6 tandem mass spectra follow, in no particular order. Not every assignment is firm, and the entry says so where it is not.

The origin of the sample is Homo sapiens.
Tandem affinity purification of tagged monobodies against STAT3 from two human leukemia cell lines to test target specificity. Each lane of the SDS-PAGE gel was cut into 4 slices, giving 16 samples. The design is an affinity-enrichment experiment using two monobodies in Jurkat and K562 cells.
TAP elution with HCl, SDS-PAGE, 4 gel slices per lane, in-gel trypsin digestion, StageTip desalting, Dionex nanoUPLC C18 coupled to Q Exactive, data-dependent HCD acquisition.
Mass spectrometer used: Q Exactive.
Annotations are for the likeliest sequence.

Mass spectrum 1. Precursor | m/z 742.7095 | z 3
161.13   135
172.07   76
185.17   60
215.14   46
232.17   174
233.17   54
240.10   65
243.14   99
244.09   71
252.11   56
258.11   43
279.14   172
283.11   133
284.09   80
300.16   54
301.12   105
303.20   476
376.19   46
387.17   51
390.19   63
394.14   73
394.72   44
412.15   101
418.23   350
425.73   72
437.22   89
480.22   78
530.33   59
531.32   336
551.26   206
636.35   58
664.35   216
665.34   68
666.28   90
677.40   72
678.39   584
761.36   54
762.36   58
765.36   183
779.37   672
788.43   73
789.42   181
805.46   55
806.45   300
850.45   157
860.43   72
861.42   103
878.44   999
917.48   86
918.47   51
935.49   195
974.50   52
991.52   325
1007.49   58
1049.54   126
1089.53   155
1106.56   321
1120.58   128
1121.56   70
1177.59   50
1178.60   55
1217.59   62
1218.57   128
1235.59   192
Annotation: no assignments
Best match: none found

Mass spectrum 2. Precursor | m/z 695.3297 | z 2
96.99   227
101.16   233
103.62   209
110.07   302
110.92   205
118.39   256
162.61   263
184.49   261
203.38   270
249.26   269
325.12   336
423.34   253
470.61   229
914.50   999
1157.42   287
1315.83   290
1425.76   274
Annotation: no assignments
Best match: none found

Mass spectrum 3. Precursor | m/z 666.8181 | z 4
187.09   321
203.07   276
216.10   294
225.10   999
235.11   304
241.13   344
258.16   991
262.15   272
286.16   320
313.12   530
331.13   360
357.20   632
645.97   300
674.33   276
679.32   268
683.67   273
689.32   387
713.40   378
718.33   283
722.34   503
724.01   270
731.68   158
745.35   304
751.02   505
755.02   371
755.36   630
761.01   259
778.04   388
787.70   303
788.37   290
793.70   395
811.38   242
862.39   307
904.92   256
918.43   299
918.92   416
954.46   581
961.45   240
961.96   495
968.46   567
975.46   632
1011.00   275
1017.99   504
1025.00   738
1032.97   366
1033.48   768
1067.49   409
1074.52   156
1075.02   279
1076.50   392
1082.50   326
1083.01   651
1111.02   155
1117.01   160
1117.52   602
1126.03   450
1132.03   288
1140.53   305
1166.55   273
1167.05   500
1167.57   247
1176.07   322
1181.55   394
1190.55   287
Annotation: no assignments
Best match: unidentified

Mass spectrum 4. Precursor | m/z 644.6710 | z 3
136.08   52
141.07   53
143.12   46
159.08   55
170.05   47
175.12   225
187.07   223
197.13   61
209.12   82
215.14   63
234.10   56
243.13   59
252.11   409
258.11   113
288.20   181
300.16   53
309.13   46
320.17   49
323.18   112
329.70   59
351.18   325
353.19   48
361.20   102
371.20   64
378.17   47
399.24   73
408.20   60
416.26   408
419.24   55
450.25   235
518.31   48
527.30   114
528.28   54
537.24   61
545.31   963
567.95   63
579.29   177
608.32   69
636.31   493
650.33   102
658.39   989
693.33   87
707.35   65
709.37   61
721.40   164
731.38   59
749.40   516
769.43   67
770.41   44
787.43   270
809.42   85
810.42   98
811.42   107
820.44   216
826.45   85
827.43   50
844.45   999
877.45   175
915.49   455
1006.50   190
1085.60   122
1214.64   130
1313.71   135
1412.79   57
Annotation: no assignments
Best match: none found

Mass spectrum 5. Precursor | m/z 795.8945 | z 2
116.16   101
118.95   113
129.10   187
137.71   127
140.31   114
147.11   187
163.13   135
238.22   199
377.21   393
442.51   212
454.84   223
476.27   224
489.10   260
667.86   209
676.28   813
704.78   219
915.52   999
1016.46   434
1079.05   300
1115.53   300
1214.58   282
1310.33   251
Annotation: no assignments
Best match: no peptide assigned

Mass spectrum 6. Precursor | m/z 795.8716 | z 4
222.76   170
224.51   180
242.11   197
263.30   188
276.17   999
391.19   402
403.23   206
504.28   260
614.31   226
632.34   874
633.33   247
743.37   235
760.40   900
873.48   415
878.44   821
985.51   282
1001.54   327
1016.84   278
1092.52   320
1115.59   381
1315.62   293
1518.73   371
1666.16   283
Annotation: no assignments
Best match: unknown